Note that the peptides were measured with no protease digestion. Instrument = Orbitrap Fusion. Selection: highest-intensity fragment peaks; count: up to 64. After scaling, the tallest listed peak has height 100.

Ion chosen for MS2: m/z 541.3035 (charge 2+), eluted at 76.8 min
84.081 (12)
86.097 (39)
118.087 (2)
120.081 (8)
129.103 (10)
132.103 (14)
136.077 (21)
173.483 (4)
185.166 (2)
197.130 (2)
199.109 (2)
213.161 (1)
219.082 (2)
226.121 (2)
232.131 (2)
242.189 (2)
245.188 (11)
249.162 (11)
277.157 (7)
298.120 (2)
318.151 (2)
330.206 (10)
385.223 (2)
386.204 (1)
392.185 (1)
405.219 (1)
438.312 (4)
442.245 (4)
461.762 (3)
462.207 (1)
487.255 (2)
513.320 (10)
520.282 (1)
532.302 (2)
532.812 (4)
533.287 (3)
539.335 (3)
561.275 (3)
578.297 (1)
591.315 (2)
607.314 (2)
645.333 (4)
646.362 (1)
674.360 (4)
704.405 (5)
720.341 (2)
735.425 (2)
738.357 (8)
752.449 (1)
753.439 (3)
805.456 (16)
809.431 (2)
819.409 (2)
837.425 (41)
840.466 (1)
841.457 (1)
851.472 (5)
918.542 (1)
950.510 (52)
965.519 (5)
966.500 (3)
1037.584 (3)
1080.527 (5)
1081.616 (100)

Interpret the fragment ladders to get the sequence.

Precursor (2+) at m/z 541.3035: neutral mass 1080.592 Da.

y series, read from the C-terminus, starting from water plus a proton (19.018):
y1 132.103: +113.085 = L/I
y2 245.188: +113.085 = L/I
y(n) 805.456: +560.268 = an open gap
y(n) 918.542: +113.086 = L/I
Last y ion to MH+: 163.06 = Y

b ions read from the N-terminal end; the starting point is a proton (1.007):
b2 277.157: +276.150 = a gap that may be L/I + Y (this step gives no order)
b3 392.185: +115.028 = D
b4 520.282: +128.097 = K
b5 607.314: +87.032 = S
b6 738.357: +131.043 = M
b7 837.425: +99.068 = V
b8 950.510: +113.085 = L/I
MH+ - H2O - last b ion: 113.08 = L/I

The peptide matched here is YLDKSMVLL; its mass is calculated as 1080.589 Da. The ladders do not distinguish L from I.

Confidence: 99%
Fragment annotation: 84.081 is K-NH3 immonium; 86.097 is L/I immonium; 132.103 is y1; 136.077 is Y immonium; 185.166 is internal VL-CO; 213.161 is internal VL; 219.082 is internal SM; 245.188 is y2; 249.162 is a2; 277.157 is b2; 318.151 is internal SMV; 392.185 is b3; 462.207 is internal DKSM; 520.282 is b4; 532.302 is precursor-H2O++; 607.314 is b5; 720.341 is b6-H2O; 738.357 is b6; 805.456 is y7; 809.431 is a7; 819.409 is b7-H2O; 837.425 is b7; 918.542 is y8; 950.510 is b8